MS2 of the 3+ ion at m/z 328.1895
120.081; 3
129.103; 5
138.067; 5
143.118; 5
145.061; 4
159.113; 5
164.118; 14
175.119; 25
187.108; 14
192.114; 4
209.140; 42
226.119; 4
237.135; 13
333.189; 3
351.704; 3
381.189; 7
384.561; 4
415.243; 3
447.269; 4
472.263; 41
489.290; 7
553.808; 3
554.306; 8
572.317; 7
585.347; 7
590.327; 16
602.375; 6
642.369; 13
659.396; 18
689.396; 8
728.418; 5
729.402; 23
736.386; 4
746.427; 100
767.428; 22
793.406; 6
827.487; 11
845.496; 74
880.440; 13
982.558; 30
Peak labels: 175.119 y1, 489.290 y4, 602.375 y5, 659.396 y6, 746.427 y7, 845.496 y8, 237.135 b2, 381.189 b4, 415.243 y3-NH3, 472.263 y4-NH3, 585.347 y5-NH3, 642.369 y6-NH3, 728.418 y7-H2O, 729.402 y7-NH3, 827.487 y8-H2O, 209.140 a2, 982.558 p, 145.061 int SG, 159.113 int VS-CO, 187.108 int VS
Match: HVSGIGTRR [0.99]
Mods: none
Monoisotopic mass: 981.5468 Da
Precursor error: -0.1 ppm
Intensity explained: 76%
Cleavages seen: 6 of 8
Observed mass: 981.547 Da
Stretches of unproven order: G6-R8

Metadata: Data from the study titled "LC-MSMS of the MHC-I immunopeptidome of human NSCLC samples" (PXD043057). The analysed material came from Homo sapiens. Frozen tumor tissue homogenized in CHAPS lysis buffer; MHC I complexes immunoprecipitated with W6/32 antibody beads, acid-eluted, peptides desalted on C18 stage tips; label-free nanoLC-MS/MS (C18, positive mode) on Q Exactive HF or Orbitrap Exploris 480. Conditions of this sample: material: lung tumor tissue; clinical group: non-small cell lung carcinoma; extract: MHC class I immunoprecipitation (W6/32), eluted peptides. Digestion protocol: none (no protease).